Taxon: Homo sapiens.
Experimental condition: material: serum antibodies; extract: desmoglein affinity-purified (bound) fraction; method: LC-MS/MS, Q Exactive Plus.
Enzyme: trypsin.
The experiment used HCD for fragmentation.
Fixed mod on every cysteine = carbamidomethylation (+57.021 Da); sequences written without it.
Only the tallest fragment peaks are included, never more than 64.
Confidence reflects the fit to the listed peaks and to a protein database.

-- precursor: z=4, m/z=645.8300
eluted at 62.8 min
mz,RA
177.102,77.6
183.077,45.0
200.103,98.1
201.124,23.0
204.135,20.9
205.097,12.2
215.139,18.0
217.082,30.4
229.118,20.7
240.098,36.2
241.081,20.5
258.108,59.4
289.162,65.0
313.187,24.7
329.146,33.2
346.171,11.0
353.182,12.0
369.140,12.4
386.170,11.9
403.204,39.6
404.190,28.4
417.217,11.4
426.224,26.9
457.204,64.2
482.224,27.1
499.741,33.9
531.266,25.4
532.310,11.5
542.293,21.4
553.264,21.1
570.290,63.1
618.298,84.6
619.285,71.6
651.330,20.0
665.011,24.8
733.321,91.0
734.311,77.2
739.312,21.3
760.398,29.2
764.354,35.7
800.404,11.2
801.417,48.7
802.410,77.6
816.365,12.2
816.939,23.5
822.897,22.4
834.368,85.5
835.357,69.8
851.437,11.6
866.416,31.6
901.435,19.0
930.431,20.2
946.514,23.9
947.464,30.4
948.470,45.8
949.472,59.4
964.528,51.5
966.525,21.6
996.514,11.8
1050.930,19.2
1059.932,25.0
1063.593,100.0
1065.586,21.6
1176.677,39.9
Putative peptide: AQEQIPPGVYHISLVLTDSQNNR selected as M+1 (favoured) or AQEQIPPGVYHISLVLTDSQN(+0.98)NR (outside chance)
Measured neutral mass: 2579.291 Da (M+1 peak)
Assignments for the first candidate: 183.08 b2-NH3 | 200.10 b2 | 289.16 y2 | 329.15 b3 | 386.17 QEQ internal | 403.20 y3 | 457.20 b4 | 531.27 y4 | 542.29 a5 | 553.26 b5-NH3 | 570.29 b5 | 618.30 y5 | 733.32 y6 | 816.37 y7-H2O | 816.94 b15^2+ | 834.37 y7 | 930.43 y8-NH3 | 947.46 y8 | 948.47 y8 isotope | 996.51 y18-H2O^2+